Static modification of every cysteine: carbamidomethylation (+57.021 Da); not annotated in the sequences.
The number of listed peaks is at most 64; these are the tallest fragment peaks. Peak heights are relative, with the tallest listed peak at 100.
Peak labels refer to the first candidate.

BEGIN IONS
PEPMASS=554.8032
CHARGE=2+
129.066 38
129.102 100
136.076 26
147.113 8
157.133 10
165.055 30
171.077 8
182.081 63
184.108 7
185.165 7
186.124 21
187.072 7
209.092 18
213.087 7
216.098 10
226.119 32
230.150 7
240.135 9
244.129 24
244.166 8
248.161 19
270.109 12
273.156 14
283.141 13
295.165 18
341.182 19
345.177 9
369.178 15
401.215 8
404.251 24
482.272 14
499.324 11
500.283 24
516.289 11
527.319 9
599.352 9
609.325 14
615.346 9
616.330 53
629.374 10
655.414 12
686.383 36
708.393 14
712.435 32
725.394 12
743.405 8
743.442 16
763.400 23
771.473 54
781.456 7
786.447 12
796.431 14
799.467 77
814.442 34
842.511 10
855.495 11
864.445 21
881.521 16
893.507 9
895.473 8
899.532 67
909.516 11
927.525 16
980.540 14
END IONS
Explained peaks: 182.081 = y(1) +Y, 295.165 = y(2) +L, 609.325 = y(5) +KDA, 708.393 = y(6) +V, 893.507 = y(8) +GK, 980.540 = y(9) +S, 129.066 = b(2) +GA, 216.098 = b(3) +S, 401.215 = b(5) +GK, 500.283 = b(6) +V, 743.405 = b(8) +KD, 814.442 = b(9) +A, 927.525 = b(10) +L, 482.272 = b(6)-18, 725.394 = b(8)-18, 796.431 = b(9)-18, 909.516 = b(10)-18, 786.447 = a(9), 899.532 = a(10), 273.156 = int SGK, 136.076 = imm(Y)
Plausible peptides:
* GASGKVKDALY, 0.99
Modified residues: none; Chemical formula: C49H81N13O16; Error: -0.5 ppm; Source protein: Coatomer subunit epsilon (cope-1, O62246); Neutral mass: 1107.592 Da; Stretches of unproven order: G1-A2, G4-K5, K7-D8

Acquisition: The sample is from Caenorhabditis elegans. Conditions of this sample: strain: syp-4::ha(ie29); gfp::cosa-1(meIs8); genotype: HA-tagged SYP-4, GFP-tagged COSA-1; material: meiotic nuclei from germline; time: young adult (48 hours after L1); medium: peptone-enriched nematode growth medium with E. coli OP50; treatment: bait: anti-HA antibody (SYP-4::HA); extract: anti-HA immunoprecipitation, in-gel digestion. For digestion, chymotrypsin was used.